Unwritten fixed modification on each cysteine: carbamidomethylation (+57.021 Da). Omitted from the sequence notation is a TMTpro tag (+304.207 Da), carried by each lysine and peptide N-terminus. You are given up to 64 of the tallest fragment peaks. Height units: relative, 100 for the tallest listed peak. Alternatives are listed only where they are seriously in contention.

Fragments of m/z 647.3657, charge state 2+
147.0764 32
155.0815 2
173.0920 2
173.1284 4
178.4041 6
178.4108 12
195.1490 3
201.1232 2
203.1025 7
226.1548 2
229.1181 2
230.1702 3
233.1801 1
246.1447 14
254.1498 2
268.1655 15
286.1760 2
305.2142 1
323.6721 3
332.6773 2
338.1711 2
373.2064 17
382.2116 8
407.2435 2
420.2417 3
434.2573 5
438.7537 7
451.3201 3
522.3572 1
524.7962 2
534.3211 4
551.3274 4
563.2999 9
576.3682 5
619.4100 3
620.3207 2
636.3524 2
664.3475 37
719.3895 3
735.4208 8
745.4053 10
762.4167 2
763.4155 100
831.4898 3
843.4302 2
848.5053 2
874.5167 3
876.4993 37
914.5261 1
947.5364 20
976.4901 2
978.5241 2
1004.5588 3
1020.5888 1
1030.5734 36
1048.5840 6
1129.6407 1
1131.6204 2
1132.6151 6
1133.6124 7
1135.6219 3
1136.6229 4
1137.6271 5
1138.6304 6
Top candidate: EETVLATVQ
Reliability: 99%
Other possibilities: none
Modified residues: only the fixed ones | Monoisotopic mass: 1292.7148 Da | Intensity explained: 69% | Bonds covered: 8 of 8 | Protein match: Dolichyl-diphosphooligosaccharide--protein glycosyltransferase subunit 2 (RPN2, P04844) | Protein's organism: Homo sapiens | Neutral mass: 1292.717 Da | Termini: one end was not made by the enzyme | Residues whose order the peaks leave open: none
Fragment ions: 763.42 -> b4, 664.35 -> b3, 876.50 -> b5, 1030.57 -> b7-H2O, 147.08 -> y1, 947.54 -> b6, 268.17 -> internal-LAT-H2O, 246.14 -> y2, 745.41 -> b4-H2O, 563.30 -> b2, 735.42 -> a4, 1048.58 -> b7, 434.26 -> b1, 173.13 -> internal-TV-CO, 155.08 -> internal-AT-H2O, 229.12 -> y2-NH3, 848.51 -> a5, 286.18 -> internal-LAT, 201.12 -> internal-TV, 173.09 -> internal-AT, 636.35 -> a3, 1129.64 -> b8-H2O, 1020.59 -> a7, 305.21 -> tag ion

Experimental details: Taxonomy: Homo sapiens. Sample conditions: strain: HCT116; material: cell lysate; extract: soluble fraction after 48-58 °C heat gradient; multiplexed treatments: water control, O-acetyl-ADP-ribose, ADP-ribose, nicotinamide, NAD, AMP (1 mM each). Digested with trypsin. Run on Orbitrap Fusion Lumos, fragmented with HCD.